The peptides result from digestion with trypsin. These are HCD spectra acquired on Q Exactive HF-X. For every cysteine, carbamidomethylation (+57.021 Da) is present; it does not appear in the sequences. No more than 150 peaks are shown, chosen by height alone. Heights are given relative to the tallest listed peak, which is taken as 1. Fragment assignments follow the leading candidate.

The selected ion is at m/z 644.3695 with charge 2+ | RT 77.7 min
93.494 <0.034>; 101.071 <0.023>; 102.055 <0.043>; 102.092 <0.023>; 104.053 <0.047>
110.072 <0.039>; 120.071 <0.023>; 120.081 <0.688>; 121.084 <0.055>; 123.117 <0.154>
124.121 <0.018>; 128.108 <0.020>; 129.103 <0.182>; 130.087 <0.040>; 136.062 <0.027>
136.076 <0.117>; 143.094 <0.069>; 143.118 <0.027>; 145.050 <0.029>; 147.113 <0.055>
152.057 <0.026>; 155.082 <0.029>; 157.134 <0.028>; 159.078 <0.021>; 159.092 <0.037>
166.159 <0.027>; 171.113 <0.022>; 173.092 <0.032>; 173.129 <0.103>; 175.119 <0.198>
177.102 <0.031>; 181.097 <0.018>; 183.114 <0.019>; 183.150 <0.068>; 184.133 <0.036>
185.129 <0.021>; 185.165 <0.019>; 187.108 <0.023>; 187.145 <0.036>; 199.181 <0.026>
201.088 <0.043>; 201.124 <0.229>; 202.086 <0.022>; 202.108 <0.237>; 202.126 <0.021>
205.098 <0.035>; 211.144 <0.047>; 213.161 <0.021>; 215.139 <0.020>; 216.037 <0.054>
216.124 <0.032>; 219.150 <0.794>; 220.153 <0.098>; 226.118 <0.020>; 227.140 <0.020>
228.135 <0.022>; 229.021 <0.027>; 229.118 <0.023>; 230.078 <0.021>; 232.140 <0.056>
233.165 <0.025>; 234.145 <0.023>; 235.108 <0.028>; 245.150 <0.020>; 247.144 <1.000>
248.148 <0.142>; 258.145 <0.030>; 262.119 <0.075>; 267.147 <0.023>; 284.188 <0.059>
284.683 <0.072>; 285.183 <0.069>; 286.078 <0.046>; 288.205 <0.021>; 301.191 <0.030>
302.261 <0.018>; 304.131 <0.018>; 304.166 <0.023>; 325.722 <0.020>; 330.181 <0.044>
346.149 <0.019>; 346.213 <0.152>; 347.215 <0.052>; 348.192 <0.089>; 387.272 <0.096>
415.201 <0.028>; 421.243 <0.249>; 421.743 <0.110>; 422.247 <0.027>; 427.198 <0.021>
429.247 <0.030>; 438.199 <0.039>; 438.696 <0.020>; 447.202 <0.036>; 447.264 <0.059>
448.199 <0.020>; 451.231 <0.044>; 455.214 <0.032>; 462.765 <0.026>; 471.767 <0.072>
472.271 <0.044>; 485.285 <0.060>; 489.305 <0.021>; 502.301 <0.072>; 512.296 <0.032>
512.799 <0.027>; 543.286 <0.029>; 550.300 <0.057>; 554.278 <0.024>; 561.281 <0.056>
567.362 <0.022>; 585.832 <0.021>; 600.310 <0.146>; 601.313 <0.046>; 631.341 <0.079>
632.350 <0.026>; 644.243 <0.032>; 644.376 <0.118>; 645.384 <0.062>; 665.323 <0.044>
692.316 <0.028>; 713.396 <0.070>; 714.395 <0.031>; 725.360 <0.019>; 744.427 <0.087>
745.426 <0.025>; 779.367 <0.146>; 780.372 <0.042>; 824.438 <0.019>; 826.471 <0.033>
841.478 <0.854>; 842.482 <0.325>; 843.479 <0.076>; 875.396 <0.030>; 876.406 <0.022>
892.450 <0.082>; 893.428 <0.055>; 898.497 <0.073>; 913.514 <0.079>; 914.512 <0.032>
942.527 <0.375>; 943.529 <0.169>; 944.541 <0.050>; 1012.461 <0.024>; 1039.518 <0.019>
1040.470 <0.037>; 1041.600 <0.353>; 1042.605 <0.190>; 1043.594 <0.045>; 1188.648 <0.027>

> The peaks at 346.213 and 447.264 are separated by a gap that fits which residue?
The spacing of 101.051 matches threonine (T), whose residue mass is 101.048.

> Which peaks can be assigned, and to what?
175.119 y1 +R
288.205 y2 +I
387.272 y3 +V
502.301 y4 +D
631.341 y5 +E
744.427 y6 +L
841.478 y7 +P
421.243 y7++
942.527 y8 +T
471.767 y8++
1041.600 y9 +V
247.144 b2 +VF
346.213 b3 +V
447.264 b4 +T
462.765 y8-H2O++
512.296 y9-H2O++
585.832 y10-H2O++
429.247 b4-H2O
219.150 a2
173.129 int VT-CO
183.114 int VT-H2O
183.150 int PL-CO
185.165 int VI-CO
201.124 int VT
211.144 int PL
213.161 int VI
330.181 int FVT-H2O
348.192 int FVT
455.214 int PLED
102.055 E immonium
120.081 F immonium
121.084 F immonium M+1
202.126 int VT M+1
220.153 a2 M+1
248.148 b2 M+1
347.215 b3 M+1
421.743 y7++ M+1
422.247 y7++ M+2
472.271 y8++ M+1
512.799 y9-H2O++ M+1
745.426 y6 M+1
842.482 y7 M+1
843.479 y7 M+2
943.529 y8 M+1
1042.605 y9 M+1

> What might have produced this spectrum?
VFVTPLEDVIR
Assignment confidence: confident
Looks chimeric with: RGM[Oxidation]SIMNSFINDVFER (3+), giving b4 448.199, y3 451.231, y4 550.300, b5 561.281, y5 665.323, y6 779.367, y7 892.450, y8 1039.518, b9 1040.470